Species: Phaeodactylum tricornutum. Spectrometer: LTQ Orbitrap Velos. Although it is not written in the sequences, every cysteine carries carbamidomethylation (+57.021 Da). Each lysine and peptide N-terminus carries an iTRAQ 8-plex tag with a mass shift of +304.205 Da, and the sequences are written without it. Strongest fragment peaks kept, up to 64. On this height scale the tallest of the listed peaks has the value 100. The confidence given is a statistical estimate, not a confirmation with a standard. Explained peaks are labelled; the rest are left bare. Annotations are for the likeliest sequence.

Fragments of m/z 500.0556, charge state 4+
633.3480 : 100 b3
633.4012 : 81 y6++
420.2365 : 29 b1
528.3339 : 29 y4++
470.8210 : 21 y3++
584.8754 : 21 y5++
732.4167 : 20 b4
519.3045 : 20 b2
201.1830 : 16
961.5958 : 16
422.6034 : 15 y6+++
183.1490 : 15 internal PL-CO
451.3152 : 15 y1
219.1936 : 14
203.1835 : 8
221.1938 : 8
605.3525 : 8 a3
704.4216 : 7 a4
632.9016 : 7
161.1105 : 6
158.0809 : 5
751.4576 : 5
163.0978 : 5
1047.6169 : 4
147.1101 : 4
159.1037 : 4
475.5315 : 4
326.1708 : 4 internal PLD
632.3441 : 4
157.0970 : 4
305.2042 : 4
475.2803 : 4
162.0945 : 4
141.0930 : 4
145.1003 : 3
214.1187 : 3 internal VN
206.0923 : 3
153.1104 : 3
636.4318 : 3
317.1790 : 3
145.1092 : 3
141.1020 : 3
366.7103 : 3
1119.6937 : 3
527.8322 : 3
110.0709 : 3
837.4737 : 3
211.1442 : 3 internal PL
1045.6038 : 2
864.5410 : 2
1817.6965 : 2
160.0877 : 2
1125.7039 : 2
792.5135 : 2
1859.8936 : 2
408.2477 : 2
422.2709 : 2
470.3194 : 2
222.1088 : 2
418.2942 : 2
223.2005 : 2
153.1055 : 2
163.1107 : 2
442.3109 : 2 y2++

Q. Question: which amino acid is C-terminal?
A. Lysine, written K.

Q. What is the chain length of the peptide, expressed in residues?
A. 10 residues.

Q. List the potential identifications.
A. {"DVNVPLDGKK": "99%"}

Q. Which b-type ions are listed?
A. b1, b2, b3 and b4.

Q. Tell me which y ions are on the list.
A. y1, y2, y3, y4, y5 and y6.